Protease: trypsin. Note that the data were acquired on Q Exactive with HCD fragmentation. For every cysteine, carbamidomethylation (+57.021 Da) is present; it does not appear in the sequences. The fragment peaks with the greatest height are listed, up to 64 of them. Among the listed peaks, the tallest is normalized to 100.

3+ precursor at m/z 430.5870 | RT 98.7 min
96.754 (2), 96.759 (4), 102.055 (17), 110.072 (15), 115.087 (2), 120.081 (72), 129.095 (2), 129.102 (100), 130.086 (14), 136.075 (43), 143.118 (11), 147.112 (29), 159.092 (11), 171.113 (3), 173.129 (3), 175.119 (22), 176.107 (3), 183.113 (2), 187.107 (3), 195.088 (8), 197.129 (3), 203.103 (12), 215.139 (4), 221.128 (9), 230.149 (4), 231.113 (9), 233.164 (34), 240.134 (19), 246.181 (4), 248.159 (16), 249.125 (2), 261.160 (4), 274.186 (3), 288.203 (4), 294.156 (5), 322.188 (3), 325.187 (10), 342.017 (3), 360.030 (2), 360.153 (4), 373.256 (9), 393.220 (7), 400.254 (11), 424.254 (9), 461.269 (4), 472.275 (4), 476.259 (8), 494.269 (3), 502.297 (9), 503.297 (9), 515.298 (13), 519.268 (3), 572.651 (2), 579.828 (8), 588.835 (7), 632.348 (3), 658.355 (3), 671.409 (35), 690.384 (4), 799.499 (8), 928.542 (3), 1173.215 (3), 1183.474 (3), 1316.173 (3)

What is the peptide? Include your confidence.
IFTEKPINVTK (0.99)

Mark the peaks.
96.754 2 ?
96.759 4 ?
102.055 17 imm. E
110.072 15 ?
115.087 2 ?
120.081 72 imm. F
129.095 2 ?
129.102 100 y1-H2O
130.086 14 y1-NH3
136.075 43 ?
143.118 11 ?
147.112 29 y1
159.092 11 ?
171.113 3 ?
173.129 3 ?
175.119 22 ?
176.107 3 ?
183.113 2 ?
187.107 3 ?
195.088 8 ?
197.129 3 ?
203.103 12 ?
215.139 4 ?
221.128 9 ?
230.149 4 y2-H2O
231.113 9 ?
233.164 34 a2
240.134 19 ?
246.181 4 ?
248.159 16 y2
249.125 2 ?
261.160 4 b2
274.186 3 ?
288.203 4 ?
294.156 5 ?
322.188 3 ?
325.187 10 int(PIN)
342.017 3 ?
360.030 2 ?
360.153 4 ?
373.256 9 ?
393.220 7 ?
400.254 11 y7²⁺
424.254 9 int(PINV)
461.269 4 y4
472.275 4 ?
476.259 8 ?
494.269 3 ?
502.297 9 ?
503.297 9 ?
515.298 13 y9²⁺
519.268 3 ?
572.651 2 ?
579.828 8 y10-H2O²⁺
588.835 7 y10²⁺
632.348 3 ?
658.355 3 ?
671.409 35 y6
690.384 4 ?
799.499 8 y7
928.542 3 y8
1173.215 3 ?
1183.474 3 ?
1316.173 3 ?

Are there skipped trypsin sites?
No missed sites.

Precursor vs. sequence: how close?
The calculated value is m/z 430.5870, and the resulting error is +0.1 ppm.

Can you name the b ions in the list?
b2.

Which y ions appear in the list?
y1, y2, y4, y6, y7, y8, y9 and y10.